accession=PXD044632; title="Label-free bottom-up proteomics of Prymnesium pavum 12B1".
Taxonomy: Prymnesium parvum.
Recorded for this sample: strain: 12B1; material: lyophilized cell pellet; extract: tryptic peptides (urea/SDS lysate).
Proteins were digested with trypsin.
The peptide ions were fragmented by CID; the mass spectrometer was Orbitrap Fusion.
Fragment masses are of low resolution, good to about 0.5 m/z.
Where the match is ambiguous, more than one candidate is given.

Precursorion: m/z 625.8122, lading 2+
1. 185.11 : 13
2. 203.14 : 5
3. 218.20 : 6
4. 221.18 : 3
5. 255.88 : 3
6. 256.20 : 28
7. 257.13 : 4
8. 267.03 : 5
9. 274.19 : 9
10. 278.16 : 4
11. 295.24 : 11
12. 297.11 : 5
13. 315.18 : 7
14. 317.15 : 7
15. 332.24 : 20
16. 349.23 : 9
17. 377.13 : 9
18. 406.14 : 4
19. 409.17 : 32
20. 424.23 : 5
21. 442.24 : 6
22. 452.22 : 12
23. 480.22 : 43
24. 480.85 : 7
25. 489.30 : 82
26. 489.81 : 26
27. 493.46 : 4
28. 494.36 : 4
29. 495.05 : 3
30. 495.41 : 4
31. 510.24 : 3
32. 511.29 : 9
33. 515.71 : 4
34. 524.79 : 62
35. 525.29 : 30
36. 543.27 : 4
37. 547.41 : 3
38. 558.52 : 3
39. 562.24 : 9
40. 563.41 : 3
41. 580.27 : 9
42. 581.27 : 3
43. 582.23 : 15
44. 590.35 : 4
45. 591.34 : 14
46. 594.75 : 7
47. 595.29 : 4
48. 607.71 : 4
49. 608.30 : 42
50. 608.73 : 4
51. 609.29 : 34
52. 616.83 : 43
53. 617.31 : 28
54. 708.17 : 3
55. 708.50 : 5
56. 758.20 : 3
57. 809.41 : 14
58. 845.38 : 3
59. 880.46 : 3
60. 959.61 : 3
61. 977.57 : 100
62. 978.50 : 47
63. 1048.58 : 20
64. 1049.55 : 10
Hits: {"TTAPATQSSGTTK": "99%"}
Monoisotopic mass: 1249.6150 Da; Error: -4.1 ppm; Backbone bonds with an ion: 8 of 12; Protein: EF-hand domain-containing protein (AB1Y20_013495, A0AB34IG11); Taxon: Prymnesium parvum; Measured neutral mass: 1249.610 Da; Order taken from the database: T11-K13
Fragment ions: y3 (349.23), y4 (406.14), y6 (580.27), y7 (708.50), y8 (809.41), y9 (880.46), y10 (977.57), y10++ (489.30), y11 (1048.58), y11++ (524.79), b2 (203.14), b3 (274.19), b5 (442.24), b6 (543.27), b9 (845.38), y3-NH3 (332.24), y6-H2O (562.24), y10-H2O (959.61), b2-H2O (185.11), b3-H2O (256.20), b5-H2O (424.23), b6-H2O (525.29), prec-H2O++ (616.83), y6-H2O isotope (563.41), y6 isotope (581.27), y10 isotope (978.50), y11 isotope (1049.55)